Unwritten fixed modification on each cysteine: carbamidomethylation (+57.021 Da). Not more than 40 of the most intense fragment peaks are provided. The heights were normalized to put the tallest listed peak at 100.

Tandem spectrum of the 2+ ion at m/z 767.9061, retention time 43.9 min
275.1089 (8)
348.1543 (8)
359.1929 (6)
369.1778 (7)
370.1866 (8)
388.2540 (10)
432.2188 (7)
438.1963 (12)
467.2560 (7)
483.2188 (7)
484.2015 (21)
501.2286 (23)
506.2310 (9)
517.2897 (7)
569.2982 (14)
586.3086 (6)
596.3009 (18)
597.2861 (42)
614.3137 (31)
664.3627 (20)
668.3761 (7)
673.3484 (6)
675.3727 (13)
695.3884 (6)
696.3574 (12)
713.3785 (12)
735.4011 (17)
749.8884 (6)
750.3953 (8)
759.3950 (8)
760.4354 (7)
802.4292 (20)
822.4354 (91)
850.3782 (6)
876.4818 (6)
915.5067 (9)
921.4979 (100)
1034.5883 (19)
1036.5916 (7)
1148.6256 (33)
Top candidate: GESLNIVSAFEALGK [high, 99%]
Molecular formula: C68H111N17O23
Precursor mass error: -4.1 ppm
Explained intensity: 73%
Cleavages seen: 8 of 14
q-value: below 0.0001
Source protein: Dihydroxy-acid dehydratase (ilvD, A0AAC9D341)
Position in protein: 156-170
Observed mass: 1533.798 Da
Residues whose order the peaks leave open: G1-L4, A12-K15
Annotation:
  348.1543 internal AFE
  369.1778 b4-H2O+
  388.2540 y4+
  483.2188 b5-H2O+
  484.2015 b5-NH3+
  501.2286 b5+
  517.2897 y5+
  596.3009 b6-H2O+
  597.2861 b6-NH3+
  614.3137 b6+
  664.3627 y6+
  696.3574 b7-NH3+
  713.3785 b7+
  735.4011 y7+
  759.3950 precursor-NH3++
  822.4354 y8+
  921.4979 y9+
  1034.5883 y10+
  1148.6256 y11+

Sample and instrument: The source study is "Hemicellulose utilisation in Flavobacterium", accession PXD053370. The sample was taken from Flavobacterium sp. F52. Sample details: strain: DSM2064 (UW101); material: whole cells; medium: minimal A medium with xyloglucan. Cleaved with trypsin. These spectra were measured on Orbitrap Fusion.